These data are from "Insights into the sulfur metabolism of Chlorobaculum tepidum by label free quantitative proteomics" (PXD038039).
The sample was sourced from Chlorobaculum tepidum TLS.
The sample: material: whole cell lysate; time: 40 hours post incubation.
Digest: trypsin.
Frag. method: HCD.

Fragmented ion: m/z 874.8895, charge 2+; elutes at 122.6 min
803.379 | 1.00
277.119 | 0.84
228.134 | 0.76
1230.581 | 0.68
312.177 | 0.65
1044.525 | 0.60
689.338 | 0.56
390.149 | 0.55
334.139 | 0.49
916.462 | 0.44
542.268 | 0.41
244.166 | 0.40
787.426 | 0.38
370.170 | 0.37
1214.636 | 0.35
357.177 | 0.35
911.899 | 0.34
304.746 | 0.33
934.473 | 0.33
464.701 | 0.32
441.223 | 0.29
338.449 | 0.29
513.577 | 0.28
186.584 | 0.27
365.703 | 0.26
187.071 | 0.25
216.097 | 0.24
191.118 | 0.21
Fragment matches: internal EG at 187.07, internal IN at 228.13, internal FE at 277.12, y2+ at 312.18, internal FEG at 334.14, b3+ at 390.15, y3+ at 441.22, y4+ at 542.27, y5+ at 689.34, y6+ at 803.38, y7+ at 916.46, y8+ at 1044.53, y10+ at 1230.58
Proposed peptide: (pyro)-QMFEGEQINFTEHR
Probability correct: 99%
Runners-up: none close
Elemental formula: C76H109N21O25S; Mass error: +1.2 ppm; Intensity explained: 61%; Cleavages seen: 9 of 13; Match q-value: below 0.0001; From protein: Glucose-6-phosphate isomerase (pgi, Q8KDQ7); Protein's organism: Chlorobaculum tepidum